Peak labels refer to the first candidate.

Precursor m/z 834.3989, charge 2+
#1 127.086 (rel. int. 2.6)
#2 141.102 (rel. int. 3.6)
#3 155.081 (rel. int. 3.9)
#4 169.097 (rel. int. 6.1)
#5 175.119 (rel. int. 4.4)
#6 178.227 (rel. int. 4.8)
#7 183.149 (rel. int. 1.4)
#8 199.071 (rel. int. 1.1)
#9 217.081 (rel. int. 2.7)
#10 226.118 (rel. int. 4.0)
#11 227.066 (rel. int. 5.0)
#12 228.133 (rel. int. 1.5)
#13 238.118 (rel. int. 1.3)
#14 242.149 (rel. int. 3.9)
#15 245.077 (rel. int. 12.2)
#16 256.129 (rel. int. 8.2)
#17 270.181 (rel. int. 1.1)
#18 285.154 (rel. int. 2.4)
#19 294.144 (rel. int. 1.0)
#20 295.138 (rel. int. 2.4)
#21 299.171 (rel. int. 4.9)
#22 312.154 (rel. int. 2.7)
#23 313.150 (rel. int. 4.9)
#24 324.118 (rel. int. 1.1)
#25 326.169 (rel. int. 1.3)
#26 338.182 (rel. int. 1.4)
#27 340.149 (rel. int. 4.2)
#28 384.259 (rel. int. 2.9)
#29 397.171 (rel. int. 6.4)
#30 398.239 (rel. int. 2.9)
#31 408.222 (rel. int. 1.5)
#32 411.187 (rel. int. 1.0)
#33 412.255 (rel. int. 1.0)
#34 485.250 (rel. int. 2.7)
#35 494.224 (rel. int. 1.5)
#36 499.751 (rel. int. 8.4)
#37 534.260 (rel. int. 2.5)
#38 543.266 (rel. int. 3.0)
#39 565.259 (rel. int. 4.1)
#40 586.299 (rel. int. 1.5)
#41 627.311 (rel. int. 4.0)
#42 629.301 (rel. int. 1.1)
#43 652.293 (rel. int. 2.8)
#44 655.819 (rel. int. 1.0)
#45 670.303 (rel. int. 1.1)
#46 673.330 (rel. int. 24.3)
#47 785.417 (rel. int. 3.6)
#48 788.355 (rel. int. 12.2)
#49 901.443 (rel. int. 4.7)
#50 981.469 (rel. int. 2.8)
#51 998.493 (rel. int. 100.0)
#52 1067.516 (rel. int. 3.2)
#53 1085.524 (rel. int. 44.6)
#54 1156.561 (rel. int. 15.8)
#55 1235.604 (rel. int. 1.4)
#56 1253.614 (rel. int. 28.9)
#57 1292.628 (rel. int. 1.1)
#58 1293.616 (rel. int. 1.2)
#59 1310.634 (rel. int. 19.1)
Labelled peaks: 127.086 (int GP-28) | 141.102 (int PA-28) | 155.081 (int GP) | 169.097 (int PA) | 175.119 (y1) | 217.081 (a2) | 226.118 (int GPA) | 227.066 (b2-18) | 238.118 (int PAS-18) | 245.077 (b2) | 256.129 (int PAS) | 313.150 (int GPAS) | 326.169 (int PLD) | 338.182 (y2) | 340.149 (b3-18) | 397.171 (b4-18) | 485.250 (y3) | 494.224 (b5-18) | 499.751 (y8^2+) | 534.260 (y9-18^2+) | 543.266 (y9^2+) | 565.259 (b6-18) | 586.299 (y4) | 627.311 (y11^2+) | 652.293 (b7-18) | 655.819 (y12^2+) | 670.303 (b7) | 673.330 (y5) | 788.355 (y6) | 901.443 (y7) | 981.469 (y8-17) | 998.493 (y8) | 1067.516 (y9-18) | 1085.524 (y9) | 1156.561 (y10) | 1235.604 (y11-18) | 1253.614 (y11) | 1292.628 (y12-18) | 1293.616 (y12-17) | 1310.634 (y12)
Proposed peptide: EDLGPASPLDSTFYR [0.99]
Mods: none
Elemental formula: C74H110N18O26
Calculated monoisotopic mass: 1666.7839 Da
Precursor mass error: -0.4 ppm
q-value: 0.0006
From protein: Receptor tyrosine-protein kinase erbB-2 (ERBB2, P04626)
Taxon: Homo sapiens

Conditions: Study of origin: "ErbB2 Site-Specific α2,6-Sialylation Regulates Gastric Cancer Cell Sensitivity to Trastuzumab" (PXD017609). Organism: Homo sapiens. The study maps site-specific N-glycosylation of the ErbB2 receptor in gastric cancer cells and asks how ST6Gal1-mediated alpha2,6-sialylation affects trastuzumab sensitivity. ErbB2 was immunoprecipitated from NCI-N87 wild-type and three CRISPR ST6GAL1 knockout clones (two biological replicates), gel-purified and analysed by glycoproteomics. Recorded for this sample: material: ErbB2 immunoprecipitate, gel band. Protease used: trypsin. These are HCD spectra acquired on Orbitrap Fusion.